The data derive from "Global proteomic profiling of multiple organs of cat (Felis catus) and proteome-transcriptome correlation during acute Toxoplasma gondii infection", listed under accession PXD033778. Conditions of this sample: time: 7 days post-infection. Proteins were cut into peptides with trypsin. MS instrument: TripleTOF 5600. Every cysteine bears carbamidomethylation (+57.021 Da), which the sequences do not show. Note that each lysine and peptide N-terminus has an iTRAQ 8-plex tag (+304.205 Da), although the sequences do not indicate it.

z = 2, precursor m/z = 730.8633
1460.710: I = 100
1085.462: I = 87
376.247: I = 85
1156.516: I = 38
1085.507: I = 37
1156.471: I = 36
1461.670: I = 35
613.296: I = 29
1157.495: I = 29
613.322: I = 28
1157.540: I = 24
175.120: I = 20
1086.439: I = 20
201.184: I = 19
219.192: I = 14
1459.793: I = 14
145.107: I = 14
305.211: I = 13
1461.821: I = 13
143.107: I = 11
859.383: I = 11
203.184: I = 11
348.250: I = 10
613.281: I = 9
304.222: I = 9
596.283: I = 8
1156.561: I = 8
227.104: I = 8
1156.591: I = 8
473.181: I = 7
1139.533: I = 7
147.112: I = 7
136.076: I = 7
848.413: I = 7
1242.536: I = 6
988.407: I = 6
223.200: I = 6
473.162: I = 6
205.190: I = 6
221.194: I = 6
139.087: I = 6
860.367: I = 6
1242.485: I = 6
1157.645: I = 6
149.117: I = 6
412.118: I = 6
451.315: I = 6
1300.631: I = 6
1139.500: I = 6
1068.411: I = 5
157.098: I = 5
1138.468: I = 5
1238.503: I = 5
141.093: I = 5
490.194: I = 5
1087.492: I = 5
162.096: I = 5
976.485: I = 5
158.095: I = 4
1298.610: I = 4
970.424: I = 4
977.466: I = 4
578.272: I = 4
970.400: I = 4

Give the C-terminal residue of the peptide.
R, arginine.

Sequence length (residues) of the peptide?
The peptide is 9 residues long.

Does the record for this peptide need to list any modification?
No, nothing to report.

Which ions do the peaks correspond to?
175.12: y(1) +R, 859.38: y(6), 988.41: y(7) +E, 1085.46: y(8) +P, 376.25: b(1) +A, 848.41: b(5), 976.49: b(6) +Q, 158.10: y(1)-NH3, 596.28: y(4)-NH3, 970.40: y(7)-H2O, 348.25: a(1), 1460.71: p, 136.08: imm(Y), 305.21: whole tag

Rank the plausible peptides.
APEMDQFYR (strong, 90%)

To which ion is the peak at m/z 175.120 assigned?
The m/z 175.120 peak is y(1), meaning the last residue (R), charge 1+.

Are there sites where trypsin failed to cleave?
Missed cleavages: none.

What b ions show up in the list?
b1, b5 and b6.

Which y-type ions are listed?
y1, y6, y7 and y8.